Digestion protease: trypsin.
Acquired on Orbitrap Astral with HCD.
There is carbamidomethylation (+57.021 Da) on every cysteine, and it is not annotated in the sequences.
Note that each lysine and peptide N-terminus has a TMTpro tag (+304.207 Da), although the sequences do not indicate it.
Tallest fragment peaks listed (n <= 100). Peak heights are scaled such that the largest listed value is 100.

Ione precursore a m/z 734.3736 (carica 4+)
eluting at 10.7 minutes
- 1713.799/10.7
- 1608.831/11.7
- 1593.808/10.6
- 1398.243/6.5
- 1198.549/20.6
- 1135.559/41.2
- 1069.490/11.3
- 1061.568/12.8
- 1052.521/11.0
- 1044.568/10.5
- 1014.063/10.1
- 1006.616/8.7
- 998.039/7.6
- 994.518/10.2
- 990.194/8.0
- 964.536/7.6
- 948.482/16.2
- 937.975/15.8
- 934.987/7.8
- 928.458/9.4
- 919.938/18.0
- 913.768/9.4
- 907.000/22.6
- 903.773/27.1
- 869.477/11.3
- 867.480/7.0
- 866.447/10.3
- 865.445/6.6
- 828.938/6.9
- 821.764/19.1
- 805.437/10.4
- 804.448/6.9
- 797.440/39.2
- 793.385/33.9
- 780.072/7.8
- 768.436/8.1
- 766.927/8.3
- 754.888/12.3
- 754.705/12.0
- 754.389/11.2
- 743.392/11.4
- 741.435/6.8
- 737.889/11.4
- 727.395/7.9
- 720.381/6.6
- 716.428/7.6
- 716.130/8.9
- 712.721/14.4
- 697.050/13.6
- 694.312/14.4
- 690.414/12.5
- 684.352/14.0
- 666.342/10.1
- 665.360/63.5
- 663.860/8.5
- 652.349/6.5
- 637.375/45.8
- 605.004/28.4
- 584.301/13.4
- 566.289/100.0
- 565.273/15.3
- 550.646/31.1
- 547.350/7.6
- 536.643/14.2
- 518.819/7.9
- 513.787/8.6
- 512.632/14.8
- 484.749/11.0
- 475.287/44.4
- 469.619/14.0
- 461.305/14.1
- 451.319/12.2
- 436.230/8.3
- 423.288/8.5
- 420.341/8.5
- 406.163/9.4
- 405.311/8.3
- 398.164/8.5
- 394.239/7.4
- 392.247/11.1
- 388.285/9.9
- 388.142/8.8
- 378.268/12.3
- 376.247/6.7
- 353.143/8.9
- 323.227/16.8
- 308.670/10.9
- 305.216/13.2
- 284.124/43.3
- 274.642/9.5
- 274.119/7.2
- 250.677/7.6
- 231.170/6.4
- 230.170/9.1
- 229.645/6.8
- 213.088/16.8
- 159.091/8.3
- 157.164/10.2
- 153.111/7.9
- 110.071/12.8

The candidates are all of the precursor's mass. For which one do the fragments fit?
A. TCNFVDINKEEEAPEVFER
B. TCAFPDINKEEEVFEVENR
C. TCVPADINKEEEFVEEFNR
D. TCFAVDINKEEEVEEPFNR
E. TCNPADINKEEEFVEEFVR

Answer: C
How many b and y ions does each candidate match? 1 for A, 2 for B, 13 for C, 2 for D and 1 for E.

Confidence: confident, 99%
Fragment annotation: 436.23 = y3, 565.27 = y4, 694.31 = y5, 793.39 = y6, 1069.49 = y8, 1198.55 = y9, 1135.56 = y16++, 566.29 = b2, 665.36 = b3, 948.48 = b6, 1061.57 = b7, 804.45 = b9++, 998.04 = b12++, 928.46 = y12-H2O++, 378.27 = a1, 637.38 = a3, 284.12 = int. PAD, 406.16 = int. EEF, 805.44 = int. NKEE, 305.22 = cleaved tag